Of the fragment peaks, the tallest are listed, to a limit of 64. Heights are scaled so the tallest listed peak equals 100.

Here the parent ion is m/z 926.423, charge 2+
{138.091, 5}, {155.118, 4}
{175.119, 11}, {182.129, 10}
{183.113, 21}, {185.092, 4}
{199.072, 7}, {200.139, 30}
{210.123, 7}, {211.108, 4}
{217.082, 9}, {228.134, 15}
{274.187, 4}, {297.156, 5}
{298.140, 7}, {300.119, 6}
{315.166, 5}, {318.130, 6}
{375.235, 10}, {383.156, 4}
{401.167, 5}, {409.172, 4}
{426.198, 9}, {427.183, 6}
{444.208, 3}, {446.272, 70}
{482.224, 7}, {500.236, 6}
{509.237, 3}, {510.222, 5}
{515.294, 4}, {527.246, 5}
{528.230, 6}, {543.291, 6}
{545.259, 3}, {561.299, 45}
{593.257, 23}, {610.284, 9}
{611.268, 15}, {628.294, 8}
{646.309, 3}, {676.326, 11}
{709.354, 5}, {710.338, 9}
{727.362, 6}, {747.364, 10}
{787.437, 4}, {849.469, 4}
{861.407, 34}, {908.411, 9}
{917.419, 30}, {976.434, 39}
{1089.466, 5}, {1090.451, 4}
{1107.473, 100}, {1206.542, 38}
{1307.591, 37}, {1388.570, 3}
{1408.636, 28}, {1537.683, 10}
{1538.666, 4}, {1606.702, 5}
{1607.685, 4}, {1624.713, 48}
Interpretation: QVSETTVMDNADN[Deamidated]ATVR, 99%
Elemental formula: C73H122N22O32S | Theoretical neutral mass: 1850.8316 Da | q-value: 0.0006 | Observed mass: 1850.831 Da | Order taken from the database: Q1-V2
Identified fragments: 175.12: y1; 274.19: y2; 375.24: y3; 446.27: y4; 561.30: y5; 676.33: y6; 747.36: y7; 861.41: y8; 976.43: y9; 1107.47: y10; 1206.54: y11; 1307.59: y12; 1408.64: y13; 1537.68: y14; 1624.71: y15; 228.13: b2; 315.17: b3; 444.21: b4; 545.26: b5; 646.31: b6; 543.29: y5-H2O; 1089.47: y10-H2O; 1090.45: y10-NH3; 1606.70: y15-H2O; 1607.69: y15-NH3; 210.12: b2-H2O; 211.11: b2-NH3; 297.16: b3-H2O; 298.14: b3-NH3; 426.20: b4-H2O; 427.18: b4-NH3; 527.25: b5-H2O; 528.23: b5-NH3; 628.29: b6-H2O; 727.36: b7-H2O; 1388.57: b13-H2O; 200.14: a2; 917.42: precursor-H2O++; 199.07: SE-H2O internal; 217.08: SE internal; 300.12: SET-H2O internal; 318.13: SET internal

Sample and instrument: organism=Segatella baroniae B14. Protein extraction, SDS-PAGE, in-gel tryptic digest, STAGE tips; nano-LC (C18, 110 min gradient) on Q Exactive HF-X, label-free quantification with MaxQuant. Digestion of the proteins employed trypsin. For these spectra the fragmentation method was HCD.